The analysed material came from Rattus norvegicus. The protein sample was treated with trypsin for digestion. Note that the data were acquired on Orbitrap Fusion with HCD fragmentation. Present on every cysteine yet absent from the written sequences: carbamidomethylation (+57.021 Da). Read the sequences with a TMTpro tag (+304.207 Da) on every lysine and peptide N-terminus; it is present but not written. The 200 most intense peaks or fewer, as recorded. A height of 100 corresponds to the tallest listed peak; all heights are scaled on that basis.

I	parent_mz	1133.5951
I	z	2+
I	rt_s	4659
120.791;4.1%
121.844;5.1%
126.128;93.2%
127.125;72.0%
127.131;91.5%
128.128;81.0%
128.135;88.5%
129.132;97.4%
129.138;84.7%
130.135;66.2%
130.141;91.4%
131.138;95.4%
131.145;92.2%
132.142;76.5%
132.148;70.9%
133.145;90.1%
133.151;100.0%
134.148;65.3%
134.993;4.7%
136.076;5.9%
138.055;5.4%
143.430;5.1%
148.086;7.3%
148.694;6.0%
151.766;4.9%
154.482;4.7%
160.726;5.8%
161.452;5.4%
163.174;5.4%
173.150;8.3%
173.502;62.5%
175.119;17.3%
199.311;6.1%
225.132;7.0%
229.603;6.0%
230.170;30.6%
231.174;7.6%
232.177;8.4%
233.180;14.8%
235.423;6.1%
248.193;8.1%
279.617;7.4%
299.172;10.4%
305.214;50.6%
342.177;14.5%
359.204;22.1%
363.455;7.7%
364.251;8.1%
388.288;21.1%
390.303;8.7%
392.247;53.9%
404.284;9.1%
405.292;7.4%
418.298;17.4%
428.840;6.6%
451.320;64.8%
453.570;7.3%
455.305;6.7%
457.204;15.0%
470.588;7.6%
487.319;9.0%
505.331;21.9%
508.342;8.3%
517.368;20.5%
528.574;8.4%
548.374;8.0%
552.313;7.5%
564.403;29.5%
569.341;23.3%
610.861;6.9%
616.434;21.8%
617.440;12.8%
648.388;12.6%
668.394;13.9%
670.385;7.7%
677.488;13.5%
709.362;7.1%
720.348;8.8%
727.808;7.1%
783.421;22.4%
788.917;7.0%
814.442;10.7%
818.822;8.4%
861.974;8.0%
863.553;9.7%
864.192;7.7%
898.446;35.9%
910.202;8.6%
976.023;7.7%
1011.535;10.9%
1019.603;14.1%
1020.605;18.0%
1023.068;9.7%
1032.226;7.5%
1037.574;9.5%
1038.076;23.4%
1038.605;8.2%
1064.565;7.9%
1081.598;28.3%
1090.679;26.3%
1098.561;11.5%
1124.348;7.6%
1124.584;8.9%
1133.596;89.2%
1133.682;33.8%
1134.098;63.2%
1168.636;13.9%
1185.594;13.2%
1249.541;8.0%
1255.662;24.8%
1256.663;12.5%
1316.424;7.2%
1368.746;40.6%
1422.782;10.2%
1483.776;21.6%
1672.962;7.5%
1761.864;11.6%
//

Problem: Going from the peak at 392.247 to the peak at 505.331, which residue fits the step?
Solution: Peak-to-peak difference 113.084; matches leucine or isoleucine (L/I), residue mass 113.084.

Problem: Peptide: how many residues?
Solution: 19 residues in total.

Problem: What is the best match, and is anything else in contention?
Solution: SIYDDISSPGLGSTPLPSR
P(correct): 0.99

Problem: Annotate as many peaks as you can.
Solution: 126.128 (tag reporter); 127.125 (tag reporter); 127.131 (tag reporter); 128.128 (tag reporter); 128.135 (tag reporter); 129.132 (tag reporter); 129.138 (tag reporter); 130.135 (tag reporter); 130.141 (tag reporter); 131.138 (tag reporter); 131.145 (tag reporter); 132.142 (tag reporter); 132.148 (tag reporter); 133.145 (tag reporter); 133.151 (tag reporter); 134.148 (tag reporter); 136.076 (imm. Y); 175.119 (y_1+); 305.214 (intact tag); 342.177 (y_3-NH3+); 359.204 (y_3+); 364.251 (a_1+); 392.247 (b_1+); 487.319 (b_2-H2O+); 505.331 (b_2+); 552.313 (y_5-NH3+); 569.341 (y_5+); 668.394 (b_3+); 670.385 (y_6+); 783.421 (b_4+); 814.442 (y_8+); 898.446 (b_5+); 1011.535 (b_6+); 1064.565 (y_11-NH3+); 1081.598 (y_11+); 1098.561 (b_7+); 1124.584 (parent-H2O++); 1133.596 (parent++); 1134.098 (parent++ iso1); 1168.636 (y_12+); 1185.594 (b_8+); 1255.662 (y_13+); 1256.663 (y_13+ iso1); 1368.746 (y_14+); 1483.776 (y_15+); 1761.864 (y_17+)